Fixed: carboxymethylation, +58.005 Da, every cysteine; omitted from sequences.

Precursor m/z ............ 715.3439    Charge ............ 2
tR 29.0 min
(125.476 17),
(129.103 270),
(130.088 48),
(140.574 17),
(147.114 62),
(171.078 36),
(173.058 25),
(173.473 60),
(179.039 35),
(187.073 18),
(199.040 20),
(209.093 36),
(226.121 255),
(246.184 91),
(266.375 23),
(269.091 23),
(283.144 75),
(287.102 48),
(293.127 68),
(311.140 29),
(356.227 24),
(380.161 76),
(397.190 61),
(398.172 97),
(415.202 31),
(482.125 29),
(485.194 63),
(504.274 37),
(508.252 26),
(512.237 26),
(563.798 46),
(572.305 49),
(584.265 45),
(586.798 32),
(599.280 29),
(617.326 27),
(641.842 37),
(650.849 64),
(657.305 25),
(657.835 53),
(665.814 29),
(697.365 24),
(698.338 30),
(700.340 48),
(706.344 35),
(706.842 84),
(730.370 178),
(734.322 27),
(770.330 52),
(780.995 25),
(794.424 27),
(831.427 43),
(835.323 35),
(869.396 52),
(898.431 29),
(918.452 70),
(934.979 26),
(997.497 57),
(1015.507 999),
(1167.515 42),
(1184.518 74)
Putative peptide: DGNKPSTPEEEVK [confident]
Chemical formula: C59H96N16O25
Mass error: -0.0 ppm
Cleavages seen: 10 of 12
Order taken from the database: P8-E9
Assignments: y1-H2O at 129.103, y1-NH3 at 130.088, y1 at 147.114, b2 at 173.058, y2 at 246.184, b3-H2O at 269.091, b3 at 287.102, b4-H2O at 397.190, b4-NH3 at 398.172, b4 at 415.202, int. PEEE at 485.194, y4 at 504.274, y9^2 at 508.252, y10-NH3^2 at 563.798, y10^2 at 572.305, int. PEEEV at 584.265, b6 at 599.280, y12^2 at 657.835, b7 at 700.340, p-H2O^2 at 706.344, p-NH3^2 at 706.842, y6 at 730.370, y7 at 831.427, y8 at 918.452, y9-H2O at 997.497, y9 at 1015.507, b11 at 1184.518

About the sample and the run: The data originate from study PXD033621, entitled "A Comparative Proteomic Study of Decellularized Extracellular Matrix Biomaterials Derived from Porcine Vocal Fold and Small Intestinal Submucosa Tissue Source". Species of origin: Sus scrofa. The sample: material: small intestinal submucosa; treatment: decellularized (commercial). enzyme=trypsin. Measurements were performed with Orbitrap Fusion as the instrument.